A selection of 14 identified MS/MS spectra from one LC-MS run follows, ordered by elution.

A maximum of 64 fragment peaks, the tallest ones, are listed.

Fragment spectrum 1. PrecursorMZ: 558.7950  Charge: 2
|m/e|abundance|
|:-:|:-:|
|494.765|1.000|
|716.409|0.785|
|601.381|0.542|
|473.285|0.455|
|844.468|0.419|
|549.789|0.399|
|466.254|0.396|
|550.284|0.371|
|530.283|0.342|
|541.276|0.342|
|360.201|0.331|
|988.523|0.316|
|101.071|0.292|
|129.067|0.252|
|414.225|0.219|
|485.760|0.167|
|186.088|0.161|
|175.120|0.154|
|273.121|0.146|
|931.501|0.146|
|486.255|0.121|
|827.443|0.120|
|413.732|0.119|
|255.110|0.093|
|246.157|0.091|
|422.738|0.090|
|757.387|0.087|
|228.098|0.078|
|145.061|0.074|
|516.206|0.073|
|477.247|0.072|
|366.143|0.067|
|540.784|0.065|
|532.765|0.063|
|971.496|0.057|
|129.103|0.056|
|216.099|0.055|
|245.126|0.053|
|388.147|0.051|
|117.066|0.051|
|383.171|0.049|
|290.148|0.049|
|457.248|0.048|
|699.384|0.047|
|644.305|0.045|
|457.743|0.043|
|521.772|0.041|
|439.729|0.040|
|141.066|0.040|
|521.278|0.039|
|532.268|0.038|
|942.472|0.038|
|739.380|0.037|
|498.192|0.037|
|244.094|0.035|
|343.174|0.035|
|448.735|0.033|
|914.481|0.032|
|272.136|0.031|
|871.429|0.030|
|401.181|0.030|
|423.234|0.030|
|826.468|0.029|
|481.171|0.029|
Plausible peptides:
* GAGSQDKINAR, probability 99%
Interpreted peaks: {"y1+": 175.12, "y2+": 246.16, "y3+": 360.20, "y4+": 473.29, "y5+": 601.38, "y6+": 716.41, "y7+": 844.47, "y7++": 422.74, "y8+": 931.50, "y8++": 466.25, "y9+": 988.52, "y9++": 494.77, "y10++": 530.28, "b2+": 129.07, "b3+": 186.09, "b4+": 273.12, "b5+": 401.18, "b6+": 516.21, "b7+": 644.31, "b8+": 757.39, "b9+": 871.43, "b10+": 942.47, "y3-NH3+": 343.17, "y6-NH3+": 699.38, "y7-NH3+": 827.44, "y7-H2O++": 413.73, "y7-NH3++": 414.23, "y8-NH3+": 914.48, "y8-H2O++": 457.25, "y8-NH3++": 457.74, "y9-NH3+": 971.50, "y9-H2O++": 485.76, "y9-NH3++": 486.26, "y10-H2O++": 521.28, "y10-NH3++": 521.77, "b4-H2O+": 255.11, "b5-H2O+": 383.17, "b6-H2O+": 498.19, "b8-H2O+": 739.38, "a2+": 101.07, "a4+": 245.13, "prec-H2O++": 549.79, "prec-NH3++": 550.28, "int. GS-CO": 117.07, "int. GS": 145.06, "int. SQ": 216.10, "int. QD": 244.09, "int. GSQD": 388.15}

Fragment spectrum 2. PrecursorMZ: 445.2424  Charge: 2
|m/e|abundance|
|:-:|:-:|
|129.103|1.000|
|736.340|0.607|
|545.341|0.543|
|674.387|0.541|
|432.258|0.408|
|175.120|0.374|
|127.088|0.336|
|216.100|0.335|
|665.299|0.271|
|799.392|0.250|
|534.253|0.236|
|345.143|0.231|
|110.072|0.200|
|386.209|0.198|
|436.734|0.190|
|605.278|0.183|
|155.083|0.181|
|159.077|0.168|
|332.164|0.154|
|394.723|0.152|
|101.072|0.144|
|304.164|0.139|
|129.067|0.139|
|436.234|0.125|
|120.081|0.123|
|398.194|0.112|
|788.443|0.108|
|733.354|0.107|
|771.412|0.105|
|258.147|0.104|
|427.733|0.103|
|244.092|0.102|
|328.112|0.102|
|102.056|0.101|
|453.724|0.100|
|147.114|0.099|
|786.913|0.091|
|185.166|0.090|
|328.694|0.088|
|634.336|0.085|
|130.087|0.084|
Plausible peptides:
* TNEIKER, probability 99%
Interpreted peaks: {"y1+": 175.12, "y2+": 304.16, "y3+": 432.26, "y4+": 545.34, "y5+": 674.39, "y6++": 394.72, "b2+": 216.10, "b3+": 345.14, "y5-H2O++": 328.69, "y6-NH3+": 771.41, "y6-NH3++": 386.21, "b3-NH3+": 328.11, "prec-H2O++": 436.23, "prec-NH3++": 436.73, "int. NE": 244.09, "int. KE": 258.15, "immonium E": 102.06}

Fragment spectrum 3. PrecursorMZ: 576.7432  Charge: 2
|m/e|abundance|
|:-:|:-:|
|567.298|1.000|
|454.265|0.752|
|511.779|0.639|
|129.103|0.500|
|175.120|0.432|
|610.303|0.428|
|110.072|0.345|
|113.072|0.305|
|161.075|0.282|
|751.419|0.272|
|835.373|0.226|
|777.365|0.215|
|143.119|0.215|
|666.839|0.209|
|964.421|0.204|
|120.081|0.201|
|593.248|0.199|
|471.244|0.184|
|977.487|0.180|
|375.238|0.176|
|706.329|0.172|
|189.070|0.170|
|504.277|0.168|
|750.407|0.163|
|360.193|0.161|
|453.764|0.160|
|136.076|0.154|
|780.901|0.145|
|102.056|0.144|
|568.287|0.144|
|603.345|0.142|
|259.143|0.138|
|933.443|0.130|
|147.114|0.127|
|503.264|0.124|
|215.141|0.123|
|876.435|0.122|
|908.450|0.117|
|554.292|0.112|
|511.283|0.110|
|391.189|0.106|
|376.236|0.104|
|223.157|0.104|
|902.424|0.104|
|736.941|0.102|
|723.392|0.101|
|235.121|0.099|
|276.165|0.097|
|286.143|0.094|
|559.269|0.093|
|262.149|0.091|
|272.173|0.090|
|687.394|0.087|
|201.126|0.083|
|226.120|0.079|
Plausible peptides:
* GMEELSDEDK, probability 90%
Interpreted peaks: {"y1+": 147.11, "y3+": 391.19, "y5+": 593.25, "y6+": 706.33, "y7+": 835.37, "y8+": 964.42, "b2+": 189.07, "y1-H2O+": 129.10, "a2+": 161.08, "immonium E": 102.06}

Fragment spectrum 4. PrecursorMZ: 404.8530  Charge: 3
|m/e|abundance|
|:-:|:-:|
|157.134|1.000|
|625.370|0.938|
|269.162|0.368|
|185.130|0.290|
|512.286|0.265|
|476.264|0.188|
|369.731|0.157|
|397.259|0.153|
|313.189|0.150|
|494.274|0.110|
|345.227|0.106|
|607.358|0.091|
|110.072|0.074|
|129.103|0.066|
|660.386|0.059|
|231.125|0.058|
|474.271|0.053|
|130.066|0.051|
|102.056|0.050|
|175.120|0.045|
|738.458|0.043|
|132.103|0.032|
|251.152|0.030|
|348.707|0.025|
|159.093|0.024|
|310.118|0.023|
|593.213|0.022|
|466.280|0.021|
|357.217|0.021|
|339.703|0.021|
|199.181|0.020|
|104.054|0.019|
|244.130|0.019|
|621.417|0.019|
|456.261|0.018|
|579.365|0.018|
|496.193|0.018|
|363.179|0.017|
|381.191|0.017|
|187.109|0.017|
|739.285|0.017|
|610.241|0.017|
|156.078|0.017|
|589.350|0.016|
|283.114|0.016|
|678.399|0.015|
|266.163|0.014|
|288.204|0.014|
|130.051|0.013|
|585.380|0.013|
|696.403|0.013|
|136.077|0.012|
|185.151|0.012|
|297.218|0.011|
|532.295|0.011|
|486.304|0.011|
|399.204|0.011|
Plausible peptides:
* GDHWNEEGLR, probability 90%
Interpreted peaks: {"y1+": 175.12, "y2+": 288.20, "y3+": 345.23, "y4+": 474.27, "b3+": 310.12, "b4+": 496.19, "b5+": 610.24, "b6+": 739.29, "y4-H2O+": 456.26, "b5-NH3+": 593.21, "immonium E": 102.06, "immonium H": 110.07, "immonium W": 159.09}

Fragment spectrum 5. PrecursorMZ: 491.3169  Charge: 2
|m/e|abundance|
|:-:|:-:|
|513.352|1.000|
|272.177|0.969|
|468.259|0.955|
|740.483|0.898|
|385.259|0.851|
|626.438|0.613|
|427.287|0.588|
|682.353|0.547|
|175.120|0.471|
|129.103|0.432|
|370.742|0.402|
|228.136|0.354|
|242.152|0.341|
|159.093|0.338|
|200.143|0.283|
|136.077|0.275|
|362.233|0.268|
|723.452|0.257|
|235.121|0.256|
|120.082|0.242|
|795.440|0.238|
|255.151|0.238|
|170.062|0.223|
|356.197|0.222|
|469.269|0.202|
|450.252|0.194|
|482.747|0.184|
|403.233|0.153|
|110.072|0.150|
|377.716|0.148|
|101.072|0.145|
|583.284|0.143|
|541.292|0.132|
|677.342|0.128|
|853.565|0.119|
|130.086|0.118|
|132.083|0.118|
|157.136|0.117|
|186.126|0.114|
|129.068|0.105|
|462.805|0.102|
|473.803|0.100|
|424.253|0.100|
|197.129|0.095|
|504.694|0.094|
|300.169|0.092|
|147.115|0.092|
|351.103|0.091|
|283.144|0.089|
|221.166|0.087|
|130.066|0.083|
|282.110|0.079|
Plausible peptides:
* GALNIKPIR, probability 99%
Interpreted peaks: {"y1+": 175.12, "y3+": 385.26, "y4+": 513.35, "y5+": 626.44, "y6+": 740.48, "y6++": 370.74, "y7+": 853.57, "y7++": 427.29, "y8++": 462.81, "b2+": 129.07, "b3+": 242.15, "b4+": 356.20, "y6-NH3+": 723.45, "y6-NH3++": 362.23, "a2+": 101.07, "int. LN": 228.14}

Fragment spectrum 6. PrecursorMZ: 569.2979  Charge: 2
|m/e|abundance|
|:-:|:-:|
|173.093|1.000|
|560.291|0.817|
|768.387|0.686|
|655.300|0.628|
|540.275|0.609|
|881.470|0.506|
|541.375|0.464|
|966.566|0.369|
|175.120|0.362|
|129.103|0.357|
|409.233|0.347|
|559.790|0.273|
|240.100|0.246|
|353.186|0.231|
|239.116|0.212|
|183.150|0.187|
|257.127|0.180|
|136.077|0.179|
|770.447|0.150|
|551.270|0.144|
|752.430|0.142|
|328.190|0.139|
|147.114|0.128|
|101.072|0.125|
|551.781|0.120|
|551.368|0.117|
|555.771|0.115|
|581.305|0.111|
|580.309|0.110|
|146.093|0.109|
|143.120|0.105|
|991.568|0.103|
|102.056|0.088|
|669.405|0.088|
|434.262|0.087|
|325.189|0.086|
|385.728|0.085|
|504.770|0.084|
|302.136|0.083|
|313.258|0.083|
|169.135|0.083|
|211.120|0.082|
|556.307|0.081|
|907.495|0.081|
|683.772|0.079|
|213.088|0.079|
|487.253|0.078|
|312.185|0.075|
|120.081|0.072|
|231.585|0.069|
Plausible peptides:
* QQILDMPHR, probability 99%
Interpreted peaks: {"y1+": 175.12, "y3+": 409.23, "y4+": 540.28, "y5+": 655.30, "y6+": 768.39, "y7+": 881.47, "b2+": 257.13, "b2-H2O+": 239.12, "b2-NH3+": 240.10, "b3-NH3+": 353.19, "b5-H2O+": 580.31, "a1+": 101.07, "prec-H2O++": 560.29}

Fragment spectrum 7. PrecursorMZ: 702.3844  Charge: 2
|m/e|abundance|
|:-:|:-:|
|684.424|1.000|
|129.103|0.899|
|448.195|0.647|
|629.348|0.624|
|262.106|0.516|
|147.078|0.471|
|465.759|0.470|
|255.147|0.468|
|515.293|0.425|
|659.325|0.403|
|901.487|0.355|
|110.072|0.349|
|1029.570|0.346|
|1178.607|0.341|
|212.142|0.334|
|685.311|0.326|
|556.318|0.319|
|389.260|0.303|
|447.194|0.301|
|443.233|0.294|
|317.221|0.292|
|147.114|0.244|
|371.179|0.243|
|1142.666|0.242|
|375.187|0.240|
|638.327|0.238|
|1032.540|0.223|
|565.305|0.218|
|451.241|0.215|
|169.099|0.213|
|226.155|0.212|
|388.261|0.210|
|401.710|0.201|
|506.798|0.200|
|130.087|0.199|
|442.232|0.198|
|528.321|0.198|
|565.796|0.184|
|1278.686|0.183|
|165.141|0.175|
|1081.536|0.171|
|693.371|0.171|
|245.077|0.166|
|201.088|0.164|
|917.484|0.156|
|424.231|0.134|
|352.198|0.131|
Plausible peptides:
* KPPIIDHEVIDQ, probability 99%
Interpreted peaks: {"y1+": 147.08, "y2+": 262.11, "y3+": 375.19, "y9+": 1081.54, "y10+": 1178.61, "y11++": 638.33, "b2+": 226.16, "b8++": 465.76, "b9+": 1029.57, "b9++": 515.29, "b10+": 1142.67, "b11++": 629.35, "y2-NH3+": 245.08, "prec-H2O++": 693.37, "immonium H": 110.07}

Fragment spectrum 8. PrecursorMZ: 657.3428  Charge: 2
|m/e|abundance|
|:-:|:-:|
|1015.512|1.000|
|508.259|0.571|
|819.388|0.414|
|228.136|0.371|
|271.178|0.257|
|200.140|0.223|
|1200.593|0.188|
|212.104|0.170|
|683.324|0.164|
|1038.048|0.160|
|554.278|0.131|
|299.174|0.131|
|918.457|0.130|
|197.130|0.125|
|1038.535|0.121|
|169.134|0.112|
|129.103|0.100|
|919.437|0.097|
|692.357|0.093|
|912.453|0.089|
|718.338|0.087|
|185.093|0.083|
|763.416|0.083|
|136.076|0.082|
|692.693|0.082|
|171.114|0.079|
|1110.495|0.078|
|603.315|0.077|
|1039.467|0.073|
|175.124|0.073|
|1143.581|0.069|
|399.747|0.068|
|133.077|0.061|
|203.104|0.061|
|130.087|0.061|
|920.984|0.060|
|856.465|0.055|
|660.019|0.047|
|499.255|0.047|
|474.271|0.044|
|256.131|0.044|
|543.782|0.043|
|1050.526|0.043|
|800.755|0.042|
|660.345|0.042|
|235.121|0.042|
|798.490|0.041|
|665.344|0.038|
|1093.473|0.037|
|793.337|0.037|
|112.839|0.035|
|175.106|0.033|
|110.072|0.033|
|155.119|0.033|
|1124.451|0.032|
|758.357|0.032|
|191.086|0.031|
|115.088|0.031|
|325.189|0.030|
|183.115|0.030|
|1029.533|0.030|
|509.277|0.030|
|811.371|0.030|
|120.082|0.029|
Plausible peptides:
* IGGAPVTDEIADR, probability 99%
Interpreted peaks: {"y4+": 474.27, "y5+": 603.32, "y6+": 718.34, "y7+": 819.39, "y8+": 918.46, "y9+": 1015.51, "y9++": 508.26, "y10++": 543.78, "y11+": 1143.58, "y12+": 1200.59, "b2+": 171.11, "b3+": 228.14, "b4+": 299.17, "y9-H2O++": 499.26, "a3+": 200.14, "a4+": 271.18, "int. PV-CO": 169.13, "int. PV": 197.13, "int. GAPV": 325.19}

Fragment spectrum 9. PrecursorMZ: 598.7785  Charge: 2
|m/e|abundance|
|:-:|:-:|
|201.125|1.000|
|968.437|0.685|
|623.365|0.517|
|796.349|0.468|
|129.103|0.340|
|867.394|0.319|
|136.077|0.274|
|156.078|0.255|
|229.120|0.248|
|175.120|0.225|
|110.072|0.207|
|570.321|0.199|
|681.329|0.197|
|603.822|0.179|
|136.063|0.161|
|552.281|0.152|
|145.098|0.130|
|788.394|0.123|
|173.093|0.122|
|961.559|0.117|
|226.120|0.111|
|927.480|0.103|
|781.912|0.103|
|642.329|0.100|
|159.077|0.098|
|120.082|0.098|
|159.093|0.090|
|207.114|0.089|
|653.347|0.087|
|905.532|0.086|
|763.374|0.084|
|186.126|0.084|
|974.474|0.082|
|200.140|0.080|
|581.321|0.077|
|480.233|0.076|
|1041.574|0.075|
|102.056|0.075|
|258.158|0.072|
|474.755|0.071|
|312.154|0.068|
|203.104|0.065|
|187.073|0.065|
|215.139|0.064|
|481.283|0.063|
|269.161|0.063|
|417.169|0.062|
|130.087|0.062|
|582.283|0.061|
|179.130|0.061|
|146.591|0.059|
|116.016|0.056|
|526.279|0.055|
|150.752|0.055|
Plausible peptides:
* DITADEYVDR, probability 99%
Interpreted peaks: {"y1+": 175.12, "y4+": 552.28, "y5+": 681.33, "y6+": 796.35, "y7+": 867.39, "y8+": 968.44, "b2+": 229.12, "b3-H2O+": 312.15, "a2+": 201.13, "int. TA-CO": 145.10, "int. AD-CO": 159.08, "int. TA": 173.09, "int. AD": 187.07, "int. IT": 215.14, "immonium E": 102.06, "immonium Y": 136.08}

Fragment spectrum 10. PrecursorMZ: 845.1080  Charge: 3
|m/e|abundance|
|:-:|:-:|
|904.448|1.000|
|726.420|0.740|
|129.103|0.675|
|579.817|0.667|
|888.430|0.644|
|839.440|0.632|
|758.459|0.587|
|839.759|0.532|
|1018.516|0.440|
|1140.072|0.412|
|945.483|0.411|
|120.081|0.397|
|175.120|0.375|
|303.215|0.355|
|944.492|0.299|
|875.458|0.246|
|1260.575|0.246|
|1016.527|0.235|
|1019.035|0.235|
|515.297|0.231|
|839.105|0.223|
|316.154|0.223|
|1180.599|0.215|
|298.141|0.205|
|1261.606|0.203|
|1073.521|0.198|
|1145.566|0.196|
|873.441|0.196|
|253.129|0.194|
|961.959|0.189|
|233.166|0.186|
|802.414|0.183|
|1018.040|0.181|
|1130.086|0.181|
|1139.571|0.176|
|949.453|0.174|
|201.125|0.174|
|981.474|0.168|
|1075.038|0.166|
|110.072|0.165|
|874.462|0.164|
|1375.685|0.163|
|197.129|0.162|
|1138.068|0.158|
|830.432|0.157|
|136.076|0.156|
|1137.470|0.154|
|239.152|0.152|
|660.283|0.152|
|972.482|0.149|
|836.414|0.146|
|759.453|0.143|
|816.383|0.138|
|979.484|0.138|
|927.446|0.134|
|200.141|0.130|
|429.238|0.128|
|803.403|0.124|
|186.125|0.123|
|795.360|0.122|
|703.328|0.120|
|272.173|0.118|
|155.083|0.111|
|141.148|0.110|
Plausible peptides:
* VRELIDMGAQFDREN[Deamidated]GQLALTR, probability 90%
Interpreted peaks: {"y1+": 175.12, "y7+": 758.46, "y10++": 579.82, "y16++": 904.45, "y17++": 961.96, "y18++": 1018.52, "y19++": 1075.04, "y20++": 1139.57, "b6+": 726.42, "b7++": 429.24, "b12+": 1375.69, "b15++": 888.43, "y3-H2O++": 186.13, "b2-NH3+": 239.15, "prec-H2O+++": 839.11, "prec-NH3+++": 839.44, "immonium F": 120.08, "y20++ isotope": 1140.07}

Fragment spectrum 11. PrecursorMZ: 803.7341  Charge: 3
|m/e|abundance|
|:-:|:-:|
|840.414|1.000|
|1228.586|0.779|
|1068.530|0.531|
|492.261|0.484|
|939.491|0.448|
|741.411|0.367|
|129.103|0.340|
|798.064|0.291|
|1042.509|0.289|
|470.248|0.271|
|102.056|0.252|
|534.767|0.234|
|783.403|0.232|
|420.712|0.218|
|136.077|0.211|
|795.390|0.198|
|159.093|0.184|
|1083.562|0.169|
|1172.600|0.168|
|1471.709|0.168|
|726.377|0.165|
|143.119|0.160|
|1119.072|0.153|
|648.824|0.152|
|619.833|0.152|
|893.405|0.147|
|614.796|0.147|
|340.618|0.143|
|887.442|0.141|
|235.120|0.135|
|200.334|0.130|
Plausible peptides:
* RWLGLDWDEGIEVGGPHGPYR, probability 90%
Interpreted peaks: {"y4+": 492.26, "y6+": 726.38, "y7+": 783.40, "y8+": 840.41, "y8++": 420.71, "y9+": 939.49, "y9++": 470.25, "y10+": 1068.53, "y10++": 534.77, "b6+": 741.41, "b8+": 1042.51, "b10+": 1228.59, "b10++": 614.80, "prec-NH3+++": 798.06, "int. PH": 235.12, "immonium E": 102.06, "immonium Y": 136.08, "immonium W": 159.09}

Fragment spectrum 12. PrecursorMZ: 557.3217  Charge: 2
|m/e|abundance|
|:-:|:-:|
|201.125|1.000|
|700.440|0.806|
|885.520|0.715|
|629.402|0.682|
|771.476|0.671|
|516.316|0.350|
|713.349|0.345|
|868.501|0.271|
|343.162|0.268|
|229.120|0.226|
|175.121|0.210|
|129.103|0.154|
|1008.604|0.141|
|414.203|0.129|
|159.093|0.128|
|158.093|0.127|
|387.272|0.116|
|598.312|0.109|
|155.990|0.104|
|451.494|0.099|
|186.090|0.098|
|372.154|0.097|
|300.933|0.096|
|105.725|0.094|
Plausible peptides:
* DLNAALELVR, probability 99%
Interpreted peaks: {"y1+": 175.12, "y3+": 387.27, "y4+": 516.32, "y5+": 629.40, "y6+": 700.44, "y7+": 771.48, "y8+": 885.52, "b2+": 229.12, "b3+": 343.16, "b4+": 414.20, "b6+": 598.31, "y1-NH3+": 158.09, "y8-NH3+": 868.50, "a2+": 201.13, "int. NA": 186.09}

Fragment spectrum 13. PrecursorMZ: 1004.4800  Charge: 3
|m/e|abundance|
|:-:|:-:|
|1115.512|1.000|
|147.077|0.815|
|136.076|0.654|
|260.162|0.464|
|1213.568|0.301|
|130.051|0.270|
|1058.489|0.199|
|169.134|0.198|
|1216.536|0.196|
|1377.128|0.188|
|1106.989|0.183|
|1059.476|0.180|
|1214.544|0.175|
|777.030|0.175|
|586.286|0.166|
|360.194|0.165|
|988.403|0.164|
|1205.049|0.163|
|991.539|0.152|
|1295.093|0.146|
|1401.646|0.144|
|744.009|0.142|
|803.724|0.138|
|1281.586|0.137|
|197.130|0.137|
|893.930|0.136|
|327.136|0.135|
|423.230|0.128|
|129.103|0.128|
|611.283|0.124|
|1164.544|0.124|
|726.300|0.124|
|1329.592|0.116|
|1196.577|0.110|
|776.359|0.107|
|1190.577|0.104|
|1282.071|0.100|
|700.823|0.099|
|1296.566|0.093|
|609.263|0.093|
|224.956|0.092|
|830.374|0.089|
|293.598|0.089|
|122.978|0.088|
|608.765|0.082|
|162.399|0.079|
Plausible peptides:
* SADSHLDFDLDLAKEQSNENPVYYIQ, probability 90%
Interpreted peaks: {"y1+": 147.08, "y2+": 260.16, "y3+": 423.23, "y4+": 586.29, "b6+": 611.28, "b7+": 726.30, "b9+": 988.40, "b11+": 1216.54, "b11++": 608.77, "b12+": 1329.59, "b13++": 700.82, "b19++": 1058.49, "b20++": 1115.51, "b22++": 1213.57, "b23++": 1295.09, "y1-NH3+": 130.05, "b20-NH3++": 1106.99, "b22-NH3++": 1205.05, "int. PV-CO": 169.13, "int. PV": 197.13, "int. YY": 327.14, "int. PVY": 360.19, "immonium Y": 136.08, "b11++ isotope": 609.26}

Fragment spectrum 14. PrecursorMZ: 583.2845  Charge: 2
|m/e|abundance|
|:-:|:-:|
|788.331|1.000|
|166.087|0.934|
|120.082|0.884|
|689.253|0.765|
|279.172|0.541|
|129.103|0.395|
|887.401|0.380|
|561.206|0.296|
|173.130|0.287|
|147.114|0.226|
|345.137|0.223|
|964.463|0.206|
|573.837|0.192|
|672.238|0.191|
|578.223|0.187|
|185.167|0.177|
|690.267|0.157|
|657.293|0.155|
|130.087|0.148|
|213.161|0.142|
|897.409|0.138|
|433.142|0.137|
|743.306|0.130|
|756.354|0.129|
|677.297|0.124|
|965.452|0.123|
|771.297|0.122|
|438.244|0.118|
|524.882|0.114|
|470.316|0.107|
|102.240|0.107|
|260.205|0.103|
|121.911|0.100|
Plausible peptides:
* MGDEQQVVIF, probability 99%
Interpreted peaks: {"y1+": 166.09, "y2+": 279.17, "b4+": 433.14, "b5+": 561.21, "b6+": 689.25, "b7+": 788.33, "b8+": 887.40, "b6-NH3+": 672.24, "b7-NH3+": 771.30, "int. VI-CO": 185.17, "int. VI": 213.16, "immonium F": 120.08}

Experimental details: The sample under study is from Desulfofundulus sp. TPOSR. The sample: strain: TPOSR (DSM 110707); genome: GCF_011393055.1; material: cells; treatment: methanol (20 mM) as electron donor; time: mid-exponential phase. The protease here was trypsin. The spectra come from Orbitrap Exploris 480, and fragmentation was by HCD.